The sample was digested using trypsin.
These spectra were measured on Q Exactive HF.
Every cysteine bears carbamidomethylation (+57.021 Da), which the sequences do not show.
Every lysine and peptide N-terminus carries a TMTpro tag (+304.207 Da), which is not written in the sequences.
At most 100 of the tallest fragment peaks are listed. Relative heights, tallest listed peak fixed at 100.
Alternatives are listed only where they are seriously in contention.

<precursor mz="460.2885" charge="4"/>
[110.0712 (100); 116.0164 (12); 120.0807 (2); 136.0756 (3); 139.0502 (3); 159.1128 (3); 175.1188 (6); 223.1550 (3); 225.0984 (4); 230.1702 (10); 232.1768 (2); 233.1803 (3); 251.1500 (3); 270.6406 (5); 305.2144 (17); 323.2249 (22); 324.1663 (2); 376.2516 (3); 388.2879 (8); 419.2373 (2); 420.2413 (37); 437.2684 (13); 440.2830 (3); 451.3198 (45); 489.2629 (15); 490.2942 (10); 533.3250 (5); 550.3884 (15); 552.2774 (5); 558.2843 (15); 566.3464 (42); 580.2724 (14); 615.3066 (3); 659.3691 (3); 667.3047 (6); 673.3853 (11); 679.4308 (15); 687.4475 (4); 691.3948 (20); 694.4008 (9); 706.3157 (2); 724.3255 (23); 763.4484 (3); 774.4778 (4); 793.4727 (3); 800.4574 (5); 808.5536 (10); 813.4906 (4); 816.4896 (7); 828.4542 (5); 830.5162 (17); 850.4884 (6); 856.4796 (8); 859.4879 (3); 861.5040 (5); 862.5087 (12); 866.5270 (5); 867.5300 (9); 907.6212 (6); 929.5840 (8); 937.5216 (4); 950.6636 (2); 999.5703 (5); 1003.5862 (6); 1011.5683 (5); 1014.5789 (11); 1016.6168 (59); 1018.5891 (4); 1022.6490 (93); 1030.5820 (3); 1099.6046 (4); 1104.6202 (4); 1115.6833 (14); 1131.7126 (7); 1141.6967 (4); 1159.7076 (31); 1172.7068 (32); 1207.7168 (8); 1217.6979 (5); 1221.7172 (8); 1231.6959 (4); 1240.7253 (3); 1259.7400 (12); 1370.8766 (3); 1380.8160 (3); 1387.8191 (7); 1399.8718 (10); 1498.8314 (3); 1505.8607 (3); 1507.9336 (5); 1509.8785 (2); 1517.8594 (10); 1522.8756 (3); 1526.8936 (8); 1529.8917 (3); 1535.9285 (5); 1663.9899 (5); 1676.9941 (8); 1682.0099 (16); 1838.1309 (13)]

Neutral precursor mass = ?
1837.125 Da, from (m/z − 1.00728) × 4.

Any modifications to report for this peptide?
None.

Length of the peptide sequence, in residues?
It has 8 residues.

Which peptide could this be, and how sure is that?
AKVDHLDK [0.99]

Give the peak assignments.
451.3198 (y1 +K) | 566.3464 (y2 +D) | 679.4308 (y3 +L) | 816.4896 (y4 +H) | 1030.5820 (y6 +VD) | 376.2516 (b1 +A) | 808.5536 (b2 +K) | 907.6212 (b3 +V) | 1022.6490 (b4 +D) | 1159.7076 (b5 +H) | 1387.8191 (b7 +LD) | 1141.6967 (b5-H2O) | 1131.7126 (a5) | 1838.1309 (parent) | 110.0712 (imm(H)) | 305.2144 (intact tag)

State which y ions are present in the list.
y1, y2, y3, y4 and y6.